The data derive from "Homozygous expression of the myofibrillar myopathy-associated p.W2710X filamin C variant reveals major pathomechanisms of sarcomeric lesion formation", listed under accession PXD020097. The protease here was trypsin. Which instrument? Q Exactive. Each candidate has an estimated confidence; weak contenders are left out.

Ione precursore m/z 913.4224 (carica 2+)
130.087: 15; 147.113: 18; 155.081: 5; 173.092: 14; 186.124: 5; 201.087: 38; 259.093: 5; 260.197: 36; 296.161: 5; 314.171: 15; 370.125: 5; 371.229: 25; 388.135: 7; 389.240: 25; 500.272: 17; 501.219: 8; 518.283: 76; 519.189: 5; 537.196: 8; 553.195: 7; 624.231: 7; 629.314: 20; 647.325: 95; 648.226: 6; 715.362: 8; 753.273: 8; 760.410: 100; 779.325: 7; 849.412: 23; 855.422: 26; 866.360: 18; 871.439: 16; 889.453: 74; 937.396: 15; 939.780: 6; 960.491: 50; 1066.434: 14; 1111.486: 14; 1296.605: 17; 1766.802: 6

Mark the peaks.
147.113 (y1 +K); 260.197 (y2 +L); 389.240 (y3 +E); 518.283 (y4 +E); 647.325 (y5 +E); 760.410 (y6 +L); 889.453 (y7 +E); 960.491 (y8 +A); 1111.486 (y9 +C[Trioxidation]); 1296.605 (y11 +GK); 201.087 (b2 +AE); 314.171 (b3 +L); 715.362 (b7); 866.360 (b8 +C[Trioxidation]); 937.396 (b9 +A); 1066.434 (b10 +E); 130.087 (y1-NH3); 371.229 (y3-H2O); 500.272 (y4-H2O); 629.314 (y5-H2O); 871.439 (y7-H2O); 296.161 (b3-H2O); 173.092 (a2); 186.124 (internal-GK); 259.093 (internal-EE); 370.125 (internal-EEE-H2O); 388.135 (internal-EEE); 501.219 (internal-ELEE)

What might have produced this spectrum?
AELSEGKC[Trioxidation]AELEEELK (confidence 90%)

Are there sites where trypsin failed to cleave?
The missed-cleavage count is 1, with no cut after K7.

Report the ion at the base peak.
Ion: y6. m/z: 760.410. Corresponds to the last 6 residues (LEEELK), charge 1+.

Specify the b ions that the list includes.
b2, b3, b7, b8, b9 and b10.

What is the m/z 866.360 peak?
The m/z 866.360 peak is b8, meaning the first 8 residues (AELSEGKC), charge 1+.